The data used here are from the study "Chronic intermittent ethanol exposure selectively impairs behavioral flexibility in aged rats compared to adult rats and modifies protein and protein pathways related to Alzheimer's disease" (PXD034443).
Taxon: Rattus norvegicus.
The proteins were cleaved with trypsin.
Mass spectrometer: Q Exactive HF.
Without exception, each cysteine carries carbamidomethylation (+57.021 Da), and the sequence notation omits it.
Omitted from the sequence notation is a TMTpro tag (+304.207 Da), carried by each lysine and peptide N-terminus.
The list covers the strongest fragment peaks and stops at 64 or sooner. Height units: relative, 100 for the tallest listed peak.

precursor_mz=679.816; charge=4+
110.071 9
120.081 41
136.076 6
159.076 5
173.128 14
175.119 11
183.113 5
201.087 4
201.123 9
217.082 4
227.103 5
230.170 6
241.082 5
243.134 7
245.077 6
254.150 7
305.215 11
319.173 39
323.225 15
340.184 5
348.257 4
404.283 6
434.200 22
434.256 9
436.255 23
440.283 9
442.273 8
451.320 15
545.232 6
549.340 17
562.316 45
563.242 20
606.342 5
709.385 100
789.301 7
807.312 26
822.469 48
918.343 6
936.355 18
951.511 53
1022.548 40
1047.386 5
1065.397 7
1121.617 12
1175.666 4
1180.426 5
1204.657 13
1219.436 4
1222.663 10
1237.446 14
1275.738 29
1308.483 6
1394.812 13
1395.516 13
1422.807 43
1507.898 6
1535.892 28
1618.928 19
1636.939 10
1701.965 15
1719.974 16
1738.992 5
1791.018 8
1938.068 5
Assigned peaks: y(1) = 175.119 | y(3) = 319.173 | y(4) = 434.200 | y(5) = 563.242 | y(7) = 807.312 | y(8) = 936.355 | y(9) = 1065.397 | y(10) = 1180.426 | y(11) = 1237.446 | y(12) = 1308.483 | y(13) = 1395.516 | b(1) = 434.256 | b(2) = 562.316 | b(3) = 709.385 | b(4) = 822.469 | b(5) = 951.511 | b(6) = 1022.548 | b(7) = 1121.617 | b(8) = 1222.663 | y(5)-H2O = 545.232 | y(7)-H2O = 789.301 | y(8)-H2O = 918.343 | y(9)-H2O = 1047.386 | y(11)-H2O = 1219.436 | b(8)-H2O = 1204.657 | internal SA = 159.076 | internal VT-CO = 173.128 | internal VT-H2O = 183.113 | internal EA = 201.087 | internal VT = 201.123 | internal DE-CO = 217.082 | internal LE = 243.134 | internal DE = 245.077 | Imm-F = 120.081 | cleaved tag = 305.215
Rank 1: EQFLEAVTVSAGDEEEDEDGSR
How sure: almost certain
PTMs: only the fixed ones
Chemical formula: C106[13C]7H175N27[15N]2O48
Intensity explained: 65%
Bond coverage: 19 of 21
Source protein: Sodium/calcium exchanger 2 (Slc8a2, P48768)
Protein's organism: Rattus norvegicus